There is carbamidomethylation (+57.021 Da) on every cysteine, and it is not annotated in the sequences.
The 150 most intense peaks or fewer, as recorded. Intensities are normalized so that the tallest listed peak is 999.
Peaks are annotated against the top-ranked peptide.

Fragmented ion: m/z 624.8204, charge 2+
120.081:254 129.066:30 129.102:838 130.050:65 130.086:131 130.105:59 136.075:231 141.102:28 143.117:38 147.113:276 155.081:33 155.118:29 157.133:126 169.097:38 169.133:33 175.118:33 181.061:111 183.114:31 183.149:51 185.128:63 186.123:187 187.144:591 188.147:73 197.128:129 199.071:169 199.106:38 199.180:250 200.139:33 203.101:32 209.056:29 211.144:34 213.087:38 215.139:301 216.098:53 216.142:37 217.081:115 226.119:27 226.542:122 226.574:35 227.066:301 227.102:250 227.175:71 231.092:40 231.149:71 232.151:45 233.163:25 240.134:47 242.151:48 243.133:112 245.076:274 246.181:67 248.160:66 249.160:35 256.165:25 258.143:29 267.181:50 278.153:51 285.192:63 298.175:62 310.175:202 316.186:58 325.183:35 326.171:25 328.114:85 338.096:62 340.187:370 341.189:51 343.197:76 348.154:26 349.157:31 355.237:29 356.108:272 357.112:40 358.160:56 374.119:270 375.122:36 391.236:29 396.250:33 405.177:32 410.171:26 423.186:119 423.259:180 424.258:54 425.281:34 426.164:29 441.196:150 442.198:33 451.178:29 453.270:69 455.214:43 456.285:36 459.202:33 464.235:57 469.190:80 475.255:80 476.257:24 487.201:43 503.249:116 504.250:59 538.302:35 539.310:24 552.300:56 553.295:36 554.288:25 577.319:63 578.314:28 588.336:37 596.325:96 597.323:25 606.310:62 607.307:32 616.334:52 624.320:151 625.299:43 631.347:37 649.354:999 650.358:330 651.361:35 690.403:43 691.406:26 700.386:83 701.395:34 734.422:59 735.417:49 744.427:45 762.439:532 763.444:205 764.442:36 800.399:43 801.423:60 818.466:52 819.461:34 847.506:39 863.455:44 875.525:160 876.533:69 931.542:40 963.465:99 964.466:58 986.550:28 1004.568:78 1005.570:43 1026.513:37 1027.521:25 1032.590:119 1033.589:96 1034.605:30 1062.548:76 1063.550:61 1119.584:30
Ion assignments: y1 +K (147.113); y2 +Y (310.175); y3 +L (423.259); y4 +E (552.300); y5 +P (649.354); y5^2 (325.183); y6 +L (762.439); y7 +I (875.525); y8 +E (1004.568); y9 +D (1119.584); b2 +ED (245.076); b3 +E (374.119); b4 +I (487.201); y1-H2O (129.102); y1-NH3 (130.086); y5-H2O (631.347); y6-H2O (744.427); y8-H2O (986.550); b2-H2O (227.066); b3-H2O (356.108); b4-H2O (469.190); a2 (217.081); int LPE (340.187); int DEI (358.160); int EILP (453.270); int PELY (503.249); immonium Y (136.075); y1-H2O+i (130.105); int LPE+i (341.189); b3-H2O+i (357.112); b3+i (375.122); y3+i (424.258); int PELY+i (504.250); y5+i (650.358); y5+2i (651.361); y6+i (763.444); y6+2i (764.442); y7+i (876.533); y8+i (1005.570)
Assignment: EDEILPELYK (prob. 0.99)
Elemental formula: C57H89N11O20; Precursor error: -1.8 ppm; Intensity explained: 48%; Backbone bonds with an ion: 9 of 9; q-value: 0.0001; Source protein: DNA-directed RNA polymerase subunit beta (rpoB, H9UF09); Location: 1011-1020; Organism: Fervidobacterium pennivorans; Precursor neutral mass: 1247.626 Da; Order not fixed by the main ion series: none

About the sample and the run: The analysed material came from Fervidobacterium pennivorans DSM 9078. The sample: strain: DSM 9078; genome: CP003260. Digestion protease: trypsin. Instrument: Orbitrap Exploris 480.